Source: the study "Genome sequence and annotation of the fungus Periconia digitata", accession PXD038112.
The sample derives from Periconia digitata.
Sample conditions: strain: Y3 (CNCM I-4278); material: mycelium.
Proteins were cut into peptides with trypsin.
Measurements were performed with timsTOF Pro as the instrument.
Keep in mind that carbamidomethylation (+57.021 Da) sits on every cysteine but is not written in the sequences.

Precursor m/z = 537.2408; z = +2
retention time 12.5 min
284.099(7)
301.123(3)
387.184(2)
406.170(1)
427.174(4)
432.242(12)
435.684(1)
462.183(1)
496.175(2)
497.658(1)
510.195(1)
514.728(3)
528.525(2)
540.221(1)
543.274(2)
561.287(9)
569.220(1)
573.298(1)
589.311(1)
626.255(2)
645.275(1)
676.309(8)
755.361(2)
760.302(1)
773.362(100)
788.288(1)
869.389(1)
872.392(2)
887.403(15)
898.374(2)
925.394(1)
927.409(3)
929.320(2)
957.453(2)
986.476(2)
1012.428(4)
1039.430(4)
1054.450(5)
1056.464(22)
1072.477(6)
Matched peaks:
432.242	y4
561.287	y5 +E
676.309	y6 +D
773.362	y7 +P
387.184	y7^2
887.403	y8 +N
543.274	y5-18
869.389	y8-18
284.099	b2-17
496.175	b4-17
Candidate: WNPDEPTSK 0.99
Modified residues: none
Molecular formula: C47H68N12O17
Calculated mass: 1072.4825 Da
Matched intensity: 65%
Bond coverage: 5 of 8
Species: Periconia digitata
Precursor neutral mass: 1072.467 Da
Order not fixed by the main ion series: P6-K9